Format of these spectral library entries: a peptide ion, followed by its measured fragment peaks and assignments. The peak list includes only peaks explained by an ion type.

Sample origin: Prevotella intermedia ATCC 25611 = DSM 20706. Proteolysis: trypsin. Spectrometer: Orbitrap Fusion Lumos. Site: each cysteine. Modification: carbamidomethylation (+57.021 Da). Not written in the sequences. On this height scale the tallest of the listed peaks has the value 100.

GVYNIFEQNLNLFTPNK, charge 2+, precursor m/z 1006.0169
358.209 100 y3
278.114 82 internal-YN
136.075 75 Imm-Y
459.257 51 y4
1464.748 45 y12
129.102 24 a2
320.160 22 b3
261.156 22 y2
212.103 21 internal-PN
606.325 21 y5
833.454 21 y7
341.182 19 y3-NH3
228.134 18 internal-NI
1317.685 18 y11
719.410 17 y6
434.205 17 b4
1188.639 16 y10
1060.578 16 y9
200.139 14 internal-NI-CO
120.080 14 Imm-F
547.289 12 b5
391.198 12 internal-YNI
199.108 11 internal-TP
530.259 11 b5-NH3
147.112 11 y1
405.177 11 internal-FEQ
519.293 10 a5
375.202 10 internal-NIF
250.118 10 internal-YN-CO
346.176 9 internal-FTP
P(correct): 99%